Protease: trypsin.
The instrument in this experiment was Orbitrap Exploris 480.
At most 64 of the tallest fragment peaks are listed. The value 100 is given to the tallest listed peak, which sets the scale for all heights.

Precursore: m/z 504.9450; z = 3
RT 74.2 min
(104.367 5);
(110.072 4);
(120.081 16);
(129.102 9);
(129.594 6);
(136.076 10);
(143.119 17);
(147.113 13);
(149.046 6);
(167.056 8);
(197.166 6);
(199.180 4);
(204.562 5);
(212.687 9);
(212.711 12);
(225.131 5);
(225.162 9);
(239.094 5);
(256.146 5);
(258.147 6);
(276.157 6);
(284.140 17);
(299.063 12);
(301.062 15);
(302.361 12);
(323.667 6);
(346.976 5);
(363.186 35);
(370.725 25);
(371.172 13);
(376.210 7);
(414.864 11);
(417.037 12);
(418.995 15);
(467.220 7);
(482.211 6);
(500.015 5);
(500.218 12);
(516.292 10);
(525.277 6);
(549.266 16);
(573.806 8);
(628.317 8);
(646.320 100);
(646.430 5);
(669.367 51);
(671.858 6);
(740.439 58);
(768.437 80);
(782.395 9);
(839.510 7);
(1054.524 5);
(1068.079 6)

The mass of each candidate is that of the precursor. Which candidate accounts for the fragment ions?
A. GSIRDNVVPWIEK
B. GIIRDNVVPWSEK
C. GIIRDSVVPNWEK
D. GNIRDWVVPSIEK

Choice B (GIIRDNVVPWSEK). For the b and y ions, the match counts are 3 for A, 9 for B, 3 for C and 2 for D.

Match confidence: firm, 99%
Fragment ions: 129.102 y1-H2O, 143.119 a2, 147.113 y1, 256.146 int PW-CO, 258.147 y2-H2O, 276.157 y2, 284.140 int PW, 323.667 y5^2, 363.186 y3, 371.172 int PWS, 376.210 b7-NH3^2, 549.266 y4, 646.320 y5, 669.367 b6, 671.858 y11^2, 740.439 a7, 768.437 b7